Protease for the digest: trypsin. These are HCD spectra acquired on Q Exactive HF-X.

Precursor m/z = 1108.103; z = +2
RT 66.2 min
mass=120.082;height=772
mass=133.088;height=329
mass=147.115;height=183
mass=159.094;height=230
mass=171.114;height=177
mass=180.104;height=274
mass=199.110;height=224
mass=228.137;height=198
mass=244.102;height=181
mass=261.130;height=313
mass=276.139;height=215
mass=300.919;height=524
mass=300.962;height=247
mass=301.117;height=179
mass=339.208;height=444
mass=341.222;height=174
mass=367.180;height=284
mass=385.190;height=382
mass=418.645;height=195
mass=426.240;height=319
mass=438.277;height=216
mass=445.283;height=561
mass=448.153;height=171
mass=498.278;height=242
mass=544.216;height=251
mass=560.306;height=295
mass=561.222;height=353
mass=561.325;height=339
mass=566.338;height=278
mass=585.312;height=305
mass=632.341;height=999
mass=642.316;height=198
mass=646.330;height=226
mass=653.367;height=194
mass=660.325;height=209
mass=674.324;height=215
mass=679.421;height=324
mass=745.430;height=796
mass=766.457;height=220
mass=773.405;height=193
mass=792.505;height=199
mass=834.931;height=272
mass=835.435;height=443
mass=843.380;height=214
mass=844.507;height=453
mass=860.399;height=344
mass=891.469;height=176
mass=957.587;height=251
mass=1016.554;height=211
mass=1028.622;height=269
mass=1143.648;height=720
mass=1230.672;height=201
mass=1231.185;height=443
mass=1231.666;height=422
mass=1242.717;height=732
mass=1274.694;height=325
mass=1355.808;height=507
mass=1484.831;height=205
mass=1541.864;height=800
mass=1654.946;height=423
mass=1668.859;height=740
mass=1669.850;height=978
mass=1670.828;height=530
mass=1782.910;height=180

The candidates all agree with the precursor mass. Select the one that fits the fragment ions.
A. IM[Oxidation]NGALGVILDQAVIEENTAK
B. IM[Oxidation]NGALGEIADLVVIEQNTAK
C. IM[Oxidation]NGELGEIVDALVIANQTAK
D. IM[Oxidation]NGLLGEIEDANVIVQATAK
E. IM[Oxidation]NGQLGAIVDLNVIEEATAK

C, sequence IM[Oxidation]NGELGEIVDALVIANQTAK. b and y ions matched to peaks: 3 for A, 3 for B, 13 for C, 2 for D and 2 for E.

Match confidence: almost certain, 99%
Identified fragments: y1 at 147.115, y6 at 632.341, y7 at 745.430, y8 at 844.507, y9 at 957.587, y10 at 1028.622, y11 at 1143.648, y12 at 1242.717, y13 at 1355.808, y14 at 1484.831, y15 at 1541.864, y16 at 1654.946, b2 at 261.130, b6 at 674.324, b8 at 860.399, b5-NH3 at 544.216, b8-NH3 at 843.380, a6 at 646.330, internal-NGE at 301.117, internal-M[Oxidation]NGE at 448.153